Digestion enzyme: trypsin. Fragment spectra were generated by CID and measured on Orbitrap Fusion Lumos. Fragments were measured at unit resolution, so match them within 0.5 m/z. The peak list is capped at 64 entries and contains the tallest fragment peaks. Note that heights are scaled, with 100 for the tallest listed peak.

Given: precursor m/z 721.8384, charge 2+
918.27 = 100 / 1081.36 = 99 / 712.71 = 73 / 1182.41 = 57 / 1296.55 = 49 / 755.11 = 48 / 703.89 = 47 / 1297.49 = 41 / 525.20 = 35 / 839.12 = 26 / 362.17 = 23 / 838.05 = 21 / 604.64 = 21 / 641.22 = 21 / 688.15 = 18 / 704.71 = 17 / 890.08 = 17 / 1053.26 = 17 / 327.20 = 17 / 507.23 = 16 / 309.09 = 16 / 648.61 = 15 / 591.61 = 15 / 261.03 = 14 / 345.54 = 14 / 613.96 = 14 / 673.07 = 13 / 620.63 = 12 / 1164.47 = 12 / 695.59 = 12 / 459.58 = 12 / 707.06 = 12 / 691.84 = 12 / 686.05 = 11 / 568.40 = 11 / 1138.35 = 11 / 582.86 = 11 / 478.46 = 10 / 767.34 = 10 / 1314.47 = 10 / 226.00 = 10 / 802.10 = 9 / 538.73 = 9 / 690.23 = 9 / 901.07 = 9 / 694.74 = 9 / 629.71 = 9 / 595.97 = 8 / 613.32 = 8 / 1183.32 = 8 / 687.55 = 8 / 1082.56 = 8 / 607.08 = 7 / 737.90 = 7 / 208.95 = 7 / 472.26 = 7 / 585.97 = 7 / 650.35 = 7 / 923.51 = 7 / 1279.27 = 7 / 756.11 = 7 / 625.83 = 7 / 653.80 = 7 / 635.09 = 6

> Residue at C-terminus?
Residue: lysine (K).

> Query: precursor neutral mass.
1441.662 Da. Working: subtract the proton mass 1.00728 from the m/z, then multiply by 2.

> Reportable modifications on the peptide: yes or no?
No, none to report.

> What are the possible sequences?
RASYYNYYTNK 0.99

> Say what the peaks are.
m/z 261.03: y2+
m/z 362.17: y3+
m/z 459.58: b7++
m/z 507.23: y4-H2O+
m/z 525.20: y4+
m/z 641.22: b5+
m/z 688.15: y5+
m/z 712.71: p-H2O++
m/z 755.11: b6+
m/z 756.11: b6+ isotope
m/z 918.27: b7+
m/z 1081.36: b8+
m/z 1082.56: b8+ isotope
m/z 1164.47: b9-H2O+
m/z 1182.41: b9+
m/z 1183.32: b9+ isotope
m/z 1296.55: b10+
m/z 1297.49: b10+ isotope

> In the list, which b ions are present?
b5, b6, b7, b8, b9 and b10.

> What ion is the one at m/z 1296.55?
The ion observed at m/z 1296.55 is b10+. It represents the first 10 residues (RASYYNYYTN), charge 1+.

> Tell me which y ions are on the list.
y2, y3, y4 and y5.